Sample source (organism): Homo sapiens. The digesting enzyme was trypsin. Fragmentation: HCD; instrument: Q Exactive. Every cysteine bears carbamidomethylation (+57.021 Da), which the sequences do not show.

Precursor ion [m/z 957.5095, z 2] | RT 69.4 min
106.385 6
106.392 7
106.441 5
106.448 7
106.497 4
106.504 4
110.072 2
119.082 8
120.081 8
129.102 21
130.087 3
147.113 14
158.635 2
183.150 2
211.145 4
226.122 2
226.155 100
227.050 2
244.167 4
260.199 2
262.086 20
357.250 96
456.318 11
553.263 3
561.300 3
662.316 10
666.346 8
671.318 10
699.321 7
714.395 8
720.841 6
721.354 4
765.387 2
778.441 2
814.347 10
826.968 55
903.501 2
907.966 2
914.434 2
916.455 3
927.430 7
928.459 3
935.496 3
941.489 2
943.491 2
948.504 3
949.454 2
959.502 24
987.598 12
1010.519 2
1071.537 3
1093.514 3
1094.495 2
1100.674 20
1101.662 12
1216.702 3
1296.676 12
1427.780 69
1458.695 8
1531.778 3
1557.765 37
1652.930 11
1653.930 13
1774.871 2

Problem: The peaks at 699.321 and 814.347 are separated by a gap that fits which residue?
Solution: Here the gap is 115.026, a match for aspartate (D) with its residue mass of 115.027.

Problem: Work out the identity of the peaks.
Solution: 147.11 = y1; 260.20 = y2; 357.25 = y3; 456.32 = y4; 987.60 = y9; 1100.67 = y10; 1427.78 = y13; 714.40 = y13 2+; 778.44 = y14 2+; 1652.93 = y15; 826.97 = y15 2+; 262.09 = b2; 699.32 = b6; 814.35 = b7; 927.43 = b8; 1458.70 = b13; 1557.77 = b14; 129.10 = y1-H2O; 130.09 = y1-NH3; 671.32 = b12-H2O 2+; 720.84 = b13-H2O 2+; 948.50 = parent-H2O 2+; 183.15 = internal LP-CO; 211.15 = internal LP; 226.16 = internal PK; 553.26 = internal PKPDD; 666.35 = internal PKPDDL; 120.08 = immonium F; 1653.93 = y15 isotope

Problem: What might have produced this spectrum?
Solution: TCPKPDDLPFSTVVPLK (99%)